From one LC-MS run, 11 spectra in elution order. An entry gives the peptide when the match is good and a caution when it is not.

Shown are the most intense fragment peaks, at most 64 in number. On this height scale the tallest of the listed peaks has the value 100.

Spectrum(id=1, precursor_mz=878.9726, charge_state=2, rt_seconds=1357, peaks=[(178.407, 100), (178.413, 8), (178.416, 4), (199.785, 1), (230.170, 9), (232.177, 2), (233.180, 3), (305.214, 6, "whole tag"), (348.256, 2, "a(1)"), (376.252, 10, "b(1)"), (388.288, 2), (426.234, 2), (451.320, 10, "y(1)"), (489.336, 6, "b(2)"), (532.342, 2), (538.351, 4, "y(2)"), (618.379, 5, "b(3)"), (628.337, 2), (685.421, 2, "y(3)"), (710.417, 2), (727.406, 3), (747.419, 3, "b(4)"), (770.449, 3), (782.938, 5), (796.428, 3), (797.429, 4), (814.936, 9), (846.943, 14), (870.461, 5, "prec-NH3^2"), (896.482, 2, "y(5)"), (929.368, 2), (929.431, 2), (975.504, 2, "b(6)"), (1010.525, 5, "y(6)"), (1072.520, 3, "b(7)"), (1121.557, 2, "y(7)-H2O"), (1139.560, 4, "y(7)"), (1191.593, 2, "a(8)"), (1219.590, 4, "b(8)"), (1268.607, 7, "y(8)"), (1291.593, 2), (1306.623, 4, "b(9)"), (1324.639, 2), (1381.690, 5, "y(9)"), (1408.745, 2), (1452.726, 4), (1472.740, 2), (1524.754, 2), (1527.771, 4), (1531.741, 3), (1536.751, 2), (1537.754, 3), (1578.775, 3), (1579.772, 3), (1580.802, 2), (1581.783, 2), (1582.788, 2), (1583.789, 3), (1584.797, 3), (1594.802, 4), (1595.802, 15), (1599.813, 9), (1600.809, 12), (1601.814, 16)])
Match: [+304.2071]-AIEENNN[-17.0265]FSK[+304.2071] - tentative, 50%; else [+304.2071]-ALEENNN[-17.0265]FSK[+304.2071] - speculative, 20%; else something else - speculative, 30%

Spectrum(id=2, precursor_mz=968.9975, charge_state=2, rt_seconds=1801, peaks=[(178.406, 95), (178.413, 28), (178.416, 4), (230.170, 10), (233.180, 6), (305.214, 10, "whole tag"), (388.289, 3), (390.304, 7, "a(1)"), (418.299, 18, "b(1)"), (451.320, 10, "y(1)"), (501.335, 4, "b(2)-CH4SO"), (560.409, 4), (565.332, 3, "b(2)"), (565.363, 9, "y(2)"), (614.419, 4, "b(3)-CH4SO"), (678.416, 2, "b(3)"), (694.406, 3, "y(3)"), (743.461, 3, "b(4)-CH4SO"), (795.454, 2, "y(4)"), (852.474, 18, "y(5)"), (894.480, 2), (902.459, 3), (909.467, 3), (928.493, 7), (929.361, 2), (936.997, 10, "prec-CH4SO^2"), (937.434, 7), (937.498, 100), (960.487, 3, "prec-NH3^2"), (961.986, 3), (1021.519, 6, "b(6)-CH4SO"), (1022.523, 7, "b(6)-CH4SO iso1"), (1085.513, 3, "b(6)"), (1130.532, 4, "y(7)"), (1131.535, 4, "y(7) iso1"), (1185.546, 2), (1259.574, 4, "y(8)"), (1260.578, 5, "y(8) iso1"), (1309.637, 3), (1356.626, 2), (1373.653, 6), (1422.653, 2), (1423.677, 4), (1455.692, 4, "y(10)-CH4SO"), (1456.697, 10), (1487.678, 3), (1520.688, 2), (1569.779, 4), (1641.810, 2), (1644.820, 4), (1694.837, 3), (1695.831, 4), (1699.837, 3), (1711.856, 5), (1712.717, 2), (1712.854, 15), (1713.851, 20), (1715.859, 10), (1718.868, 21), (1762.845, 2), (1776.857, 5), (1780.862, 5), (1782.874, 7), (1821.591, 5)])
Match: [+304.2071]-LM[+15.9949]IEM[+31.9898]DGTENK[+304.2071] - tentative, 40%; else something else - tentative, 60%

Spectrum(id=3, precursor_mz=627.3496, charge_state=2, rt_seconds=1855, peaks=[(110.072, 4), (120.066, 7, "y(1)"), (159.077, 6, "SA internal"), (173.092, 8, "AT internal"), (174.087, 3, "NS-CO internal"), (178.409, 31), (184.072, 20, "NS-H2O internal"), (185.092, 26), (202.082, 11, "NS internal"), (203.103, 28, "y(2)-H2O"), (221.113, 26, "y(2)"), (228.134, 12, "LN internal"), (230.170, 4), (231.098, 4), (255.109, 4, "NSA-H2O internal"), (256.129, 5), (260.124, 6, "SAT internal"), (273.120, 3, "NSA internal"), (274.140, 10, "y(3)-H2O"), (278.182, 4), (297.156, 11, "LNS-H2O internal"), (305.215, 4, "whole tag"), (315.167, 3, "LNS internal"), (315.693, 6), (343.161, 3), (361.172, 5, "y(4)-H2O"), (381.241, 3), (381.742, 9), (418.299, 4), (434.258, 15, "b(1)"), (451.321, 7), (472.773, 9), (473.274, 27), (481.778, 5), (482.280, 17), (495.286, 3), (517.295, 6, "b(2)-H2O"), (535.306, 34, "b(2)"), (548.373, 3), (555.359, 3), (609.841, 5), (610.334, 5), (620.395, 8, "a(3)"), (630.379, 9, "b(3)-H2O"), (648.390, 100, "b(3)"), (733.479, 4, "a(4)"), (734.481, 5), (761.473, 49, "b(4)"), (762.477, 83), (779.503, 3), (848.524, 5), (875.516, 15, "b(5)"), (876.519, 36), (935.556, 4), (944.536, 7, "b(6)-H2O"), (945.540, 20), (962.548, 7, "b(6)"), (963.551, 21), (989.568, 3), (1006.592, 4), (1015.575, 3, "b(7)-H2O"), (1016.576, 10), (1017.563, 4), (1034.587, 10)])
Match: [+304.2071]-ETLLNSATT - firm, 99%
Theoretical neutral mass: 1252.6835 Da
Bond coverage: 8 of 8
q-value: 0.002

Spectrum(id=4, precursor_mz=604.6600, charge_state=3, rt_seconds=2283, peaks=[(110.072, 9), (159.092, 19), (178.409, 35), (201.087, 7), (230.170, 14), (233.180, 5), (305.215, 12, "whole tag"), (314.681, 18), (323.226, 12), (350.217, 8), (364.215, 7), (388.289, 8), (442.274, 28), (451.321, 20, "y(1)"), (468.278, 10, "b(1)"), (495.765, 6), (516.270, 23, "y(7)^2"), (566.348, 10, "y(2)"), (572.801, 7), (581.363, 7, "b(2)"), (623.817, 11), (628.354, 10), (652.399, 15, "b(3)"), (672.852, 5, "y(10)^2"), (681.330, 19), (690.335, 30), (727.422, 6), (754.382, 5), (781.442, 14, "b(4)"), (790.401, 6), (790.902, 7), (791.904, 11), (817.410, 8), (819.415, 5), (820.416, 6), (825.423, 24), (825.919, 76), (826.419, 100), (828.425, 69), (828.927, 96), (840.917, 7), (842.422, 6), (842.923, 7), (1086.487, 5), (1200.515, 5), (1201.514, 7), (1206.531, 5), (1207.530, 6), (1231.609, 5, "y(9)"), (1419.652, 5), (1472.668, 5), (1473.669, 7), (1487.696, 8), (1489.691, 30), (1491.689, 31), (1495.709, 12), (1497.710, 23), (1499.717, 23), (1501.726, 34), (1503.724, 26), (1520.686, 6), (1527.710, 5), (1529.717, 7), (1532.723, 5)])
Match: [+304.2071]-YLAEVATGDDK[+304.2071] plus a sodium ion in place of a proton (+21.982 Da), site not determined - tentative, 40%; else something else - tentative, 60%

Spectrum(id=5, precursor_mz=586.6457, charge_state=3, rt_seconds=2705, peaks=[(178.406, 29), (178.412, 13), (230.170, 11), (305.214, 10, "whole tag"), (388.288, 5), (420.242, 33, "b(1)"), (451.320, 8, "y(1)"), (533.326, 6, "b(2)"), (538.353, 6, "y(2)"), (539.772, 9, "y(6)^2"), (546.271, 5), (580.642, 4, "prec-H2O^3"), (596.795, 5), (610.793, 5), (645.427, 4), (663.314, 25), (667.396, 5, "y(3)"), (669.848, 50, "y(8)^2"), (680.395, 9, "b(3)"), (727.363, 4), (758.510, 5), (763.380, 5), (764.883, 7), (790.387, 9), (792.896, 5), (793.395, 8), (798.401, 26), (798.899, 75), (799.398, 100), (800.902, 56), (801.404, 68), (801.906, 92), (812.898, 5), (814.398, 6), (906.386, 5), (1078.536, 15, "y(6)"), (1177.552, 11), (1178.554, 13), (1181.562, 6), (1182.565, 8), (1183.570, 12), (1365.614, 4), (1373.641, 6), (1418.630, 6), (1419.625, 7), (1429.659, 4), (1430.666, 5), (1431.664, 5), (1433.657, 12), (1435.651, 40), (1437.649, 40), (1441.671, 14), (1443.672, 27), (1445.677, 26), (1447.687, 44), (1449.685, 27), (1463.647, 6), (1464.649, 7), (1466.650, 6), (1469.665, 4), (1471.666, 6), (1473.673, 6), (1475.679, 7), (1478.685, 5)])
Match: [+304.2071]-DLFPYEESK[+304.2071] plus a sodium ion in place of a proton (+21.982 Da), site not determined - good, 90%

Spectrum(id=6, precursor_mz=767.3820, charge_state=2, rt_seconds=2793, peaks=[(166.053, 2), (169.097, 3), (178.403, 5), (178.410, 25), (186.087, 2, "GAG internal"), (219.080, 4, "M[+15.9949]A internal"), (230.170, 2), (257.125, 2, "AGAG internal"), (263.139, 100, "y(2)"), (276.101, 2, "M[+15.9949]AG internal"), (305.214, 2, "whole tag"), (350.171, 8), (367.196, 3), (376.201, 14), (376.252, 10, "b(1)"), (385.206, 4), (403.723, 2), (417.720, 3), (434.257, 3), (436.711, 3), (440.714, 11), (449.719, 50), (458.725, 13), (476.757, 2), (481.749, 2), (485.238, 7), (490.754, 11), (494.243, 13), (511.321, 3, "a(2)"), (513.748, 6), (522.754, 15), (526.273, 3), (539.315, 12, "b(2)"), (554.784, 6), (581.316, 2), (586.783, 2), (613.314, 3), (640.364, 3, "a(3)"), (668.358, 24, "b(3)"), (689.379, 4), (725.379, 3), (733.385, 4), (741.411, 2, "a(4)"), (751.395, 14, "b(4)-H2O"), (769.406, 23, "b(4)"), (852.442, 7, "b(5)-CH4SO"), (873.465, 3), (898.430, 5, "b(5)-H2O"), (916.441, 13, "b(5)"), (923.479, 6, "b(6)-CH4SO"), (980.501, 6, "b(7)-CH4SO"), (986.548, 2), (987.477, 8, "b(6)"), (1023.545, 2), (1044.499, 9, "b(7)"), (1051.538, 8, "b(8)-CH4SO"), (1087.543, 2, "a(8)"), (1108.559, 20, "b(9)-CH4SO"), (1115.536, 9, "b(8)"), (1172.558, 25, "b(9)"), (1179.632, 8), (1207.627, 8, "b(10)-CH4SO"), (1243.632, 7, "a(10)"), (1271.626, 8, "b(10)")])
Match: [+304.2071]-AYETM[+15.9949]AGAGVPF - firm, 99%
Theoretical neutral mass: 1532.7506 Da
Bond coverage: 10 of 11
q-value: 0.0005

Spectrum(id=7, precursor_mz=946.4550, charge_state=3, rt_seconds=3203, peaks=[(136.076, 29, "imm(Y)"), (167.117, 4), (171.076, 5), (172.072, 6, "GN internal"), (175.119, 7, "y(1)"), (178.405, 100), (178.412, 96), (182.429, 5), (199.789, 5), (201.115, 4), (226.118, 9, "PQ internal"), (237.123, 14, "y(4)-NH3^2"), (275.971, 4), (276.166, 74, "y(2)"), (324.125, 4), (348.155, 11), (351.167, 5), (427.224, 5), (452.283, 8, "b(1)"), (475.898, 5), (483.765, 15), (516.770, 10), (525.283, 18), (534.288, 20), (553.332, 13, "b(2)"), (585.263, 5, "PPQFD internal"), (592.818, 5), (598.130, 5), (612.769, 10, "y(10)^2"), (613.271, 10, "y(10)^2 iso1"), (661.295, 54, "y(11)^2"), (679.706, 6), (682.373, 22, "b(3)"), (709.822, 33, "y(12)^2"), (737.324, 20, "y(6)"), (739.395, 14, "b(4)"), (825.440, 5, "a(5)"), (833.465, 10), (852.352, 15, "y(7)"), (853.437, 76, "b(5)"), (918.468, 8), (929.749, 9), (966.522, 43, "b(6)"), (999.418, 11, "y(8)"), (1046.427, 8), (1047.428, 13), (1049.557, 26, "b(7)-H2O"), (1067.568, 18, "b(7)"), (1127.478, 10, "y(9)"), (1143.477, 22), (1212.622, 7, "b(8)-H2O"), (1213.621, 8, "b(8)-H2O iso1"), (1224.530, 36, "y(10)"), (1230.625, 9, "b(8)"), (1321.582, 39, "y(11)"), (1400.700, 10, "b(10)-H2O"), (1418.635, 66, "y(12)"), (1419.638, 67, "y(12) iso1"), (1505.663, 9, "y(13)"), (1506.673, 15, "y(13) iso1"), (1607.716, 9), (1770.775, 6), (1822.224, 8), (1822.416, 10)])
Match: [+304.2071]-FTEGNITYTSPPPQFDSC[+57.0215]VDTR at M+1 - firm, 99%
Theoretical neutral mass: 2835.3346 Da
Bond coverage: 18 of 21
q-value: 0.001

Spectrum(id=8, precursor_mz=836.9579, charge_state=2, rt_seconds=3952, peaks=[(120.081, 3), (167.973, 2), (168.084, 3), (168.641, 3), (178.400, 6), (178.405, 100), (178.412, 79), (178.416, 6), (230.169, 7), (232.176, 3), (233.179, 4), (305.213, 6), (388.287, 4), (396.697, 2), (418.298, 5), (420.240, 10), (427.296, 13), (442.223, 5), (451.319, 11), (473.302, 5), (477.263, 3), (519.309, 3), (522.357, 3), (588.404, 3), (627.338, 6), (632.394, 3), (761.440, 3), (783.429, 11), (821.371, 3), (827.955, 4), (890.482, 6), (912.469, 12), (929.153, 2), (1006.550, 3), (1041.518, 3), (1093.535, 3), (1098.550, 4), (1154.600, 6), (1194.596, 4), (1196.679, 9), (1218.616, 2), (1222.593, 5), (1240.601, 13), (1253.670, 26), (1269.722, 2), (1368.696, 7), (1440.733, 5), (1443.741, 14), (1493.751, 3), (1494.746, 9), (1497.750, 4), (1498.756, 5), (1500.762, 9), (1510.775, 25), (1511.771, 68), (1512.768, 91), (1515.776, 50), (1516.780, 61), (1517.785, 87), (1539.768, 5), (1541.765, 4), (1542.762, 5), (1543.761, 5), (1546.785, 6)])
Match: no reliable match

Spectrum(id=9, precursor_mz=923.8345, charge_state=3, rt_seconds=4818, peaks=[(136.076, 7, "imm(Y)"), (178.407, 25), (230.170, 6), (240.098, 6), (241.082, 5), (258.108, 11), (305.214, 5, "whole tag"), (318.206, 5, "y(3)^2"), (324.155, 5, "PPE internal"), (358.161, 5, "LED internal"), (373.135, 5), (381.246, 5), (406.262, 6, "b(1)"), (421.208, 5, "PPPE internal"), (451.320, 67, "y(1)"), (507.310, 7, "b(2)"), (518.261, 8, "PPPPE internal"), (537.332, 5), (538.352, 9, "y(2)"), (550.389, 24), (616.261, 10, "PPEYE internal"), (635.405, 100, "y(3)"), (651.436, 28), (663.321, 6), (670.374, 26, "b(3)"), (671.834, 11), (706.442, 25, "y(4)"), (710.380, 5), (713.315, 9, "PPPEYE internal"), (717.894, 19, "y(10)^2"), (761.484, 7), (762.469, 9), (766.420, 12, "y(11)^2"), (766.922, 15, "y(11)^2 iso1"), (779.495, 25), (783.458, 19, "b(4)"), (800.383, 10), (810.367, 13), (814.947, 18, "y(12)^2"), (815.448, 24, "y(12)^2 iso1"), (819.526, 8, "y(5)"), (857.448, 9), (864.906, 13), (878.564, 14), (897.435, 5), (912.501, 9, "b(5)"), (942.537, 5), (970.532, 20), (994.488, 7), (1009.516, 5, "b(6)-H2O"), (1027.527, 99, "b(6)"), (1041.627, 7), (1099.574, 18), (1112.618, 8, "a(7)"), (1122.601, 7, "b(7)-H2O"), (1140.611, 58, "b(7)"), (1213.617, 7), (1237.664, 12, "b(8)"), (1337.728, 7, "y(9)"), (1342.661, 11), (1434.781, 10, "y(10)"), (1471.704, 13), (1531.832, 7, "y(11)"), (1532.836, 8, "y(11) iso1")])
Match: [+304.2071]-TTYLEDLPPPPEYELAPSK[+304.2071] at M+1 - firm, 99%
Theoretical neutral mass: 2767.4817 Da
Bond coverage: 15 of 18
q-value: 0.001

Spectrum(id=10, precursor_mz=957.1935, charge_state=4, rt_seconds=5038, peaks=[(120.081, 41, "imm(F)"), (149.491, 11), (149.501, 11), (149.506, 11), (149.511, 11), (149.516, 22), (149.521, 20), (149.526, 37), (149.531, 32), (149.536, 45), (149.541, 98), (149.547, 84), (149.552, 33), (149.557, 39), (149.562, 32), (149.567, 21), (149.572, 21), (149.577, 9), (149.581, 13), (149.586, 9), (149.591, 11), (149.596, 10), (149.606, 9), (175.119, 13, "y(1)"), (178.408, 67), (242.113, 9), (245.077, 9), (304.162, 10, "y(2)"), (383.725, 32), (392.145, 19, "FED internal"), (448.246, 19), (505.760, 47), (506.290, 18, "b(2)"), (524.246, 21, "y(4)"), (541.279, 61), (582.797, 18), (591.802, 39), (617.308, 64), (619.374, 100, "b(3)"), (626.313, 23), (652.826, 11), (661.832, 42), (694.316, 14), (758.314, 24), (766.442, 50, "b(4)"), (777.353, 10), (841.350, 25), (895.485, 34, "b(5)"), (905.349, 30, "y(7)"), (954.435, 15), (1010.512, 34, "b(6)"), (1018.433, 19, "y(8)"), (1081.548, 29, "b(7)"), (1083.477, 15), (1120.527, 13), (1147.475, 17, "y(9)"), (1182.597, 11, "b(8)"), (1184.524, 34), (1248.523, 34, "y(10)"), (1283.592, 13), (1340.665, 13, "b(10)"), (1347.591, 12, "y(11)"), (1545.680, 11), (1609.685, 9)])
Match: [+304.2071]-SNLFEDATSALVTGQSYENM[+15.9949]VTEIMSM[+31.9898]GYER - tentative, 60%; else [+304.2071]-SNLFEDATSALVTGQSYENM[+15.9949]VTEIM[+31.9898]SMGYER - speculative, 30%

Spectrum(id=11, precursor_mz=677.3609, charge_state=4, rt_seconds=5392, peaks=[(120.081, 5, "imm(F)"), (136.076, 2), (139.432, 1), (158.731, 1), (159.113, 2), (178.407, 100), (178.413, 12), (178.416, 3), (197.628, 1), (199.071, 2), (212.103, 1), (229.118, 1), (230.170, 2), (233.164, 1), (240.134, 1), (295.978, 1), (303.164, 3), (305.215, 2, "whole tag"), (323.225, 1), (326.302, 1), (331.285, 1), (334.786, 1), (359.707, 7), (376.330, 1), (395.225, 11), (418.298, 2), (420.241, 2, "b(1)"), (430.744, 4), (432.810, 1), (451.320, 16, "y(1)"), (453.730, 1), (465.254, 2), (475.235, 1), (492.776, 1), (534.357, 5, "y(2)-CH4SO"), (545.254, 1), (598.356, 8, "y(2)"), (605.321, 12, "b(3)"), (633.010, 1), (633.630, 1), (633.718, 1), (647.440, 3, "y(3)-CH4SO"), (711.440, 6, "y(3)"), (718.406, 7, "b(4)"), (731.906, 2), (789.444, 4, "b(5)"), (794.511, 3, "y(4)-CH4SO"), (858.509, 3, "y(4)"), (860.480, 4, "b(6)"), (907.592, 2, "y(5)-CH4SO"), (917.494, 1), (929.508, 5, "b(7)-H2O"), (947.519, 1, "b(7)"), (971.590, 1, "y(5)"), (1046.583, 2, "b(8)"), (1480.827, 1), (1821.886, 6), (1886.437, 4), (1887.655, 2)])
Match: [+304.2071]-N[+0.9840]GQLAASVETAGDSELFLM[+15.9949]K[+304.2071] - firm, 98%
Theoretical neutral mass: 2705.4079 Da
Bond coverage: 12 of 19
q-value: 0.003

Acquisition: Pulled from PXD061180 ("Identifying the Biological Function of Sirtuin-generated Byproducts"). The sample is from Homo sapiens. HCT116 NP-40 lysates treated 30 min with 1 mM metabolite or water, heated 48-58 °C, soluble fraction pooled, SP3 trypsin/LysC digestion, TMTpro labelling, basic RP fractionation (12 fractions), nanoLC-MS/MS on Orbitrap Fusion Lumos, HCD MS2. Sample conditions: strain: HCT116; material: cell lysate; extract: soluble fraction after 48-58 °C heat gradient; multiplexed treatments: water control, O-acetyl-ADP-ribose, ADP-ribose, nicotinamide, NAD, AMP (1 mM each). Digestion protease: trypsin. The instrument was Orbitrap Fusion Lumos, and the fragmentation method was HCD.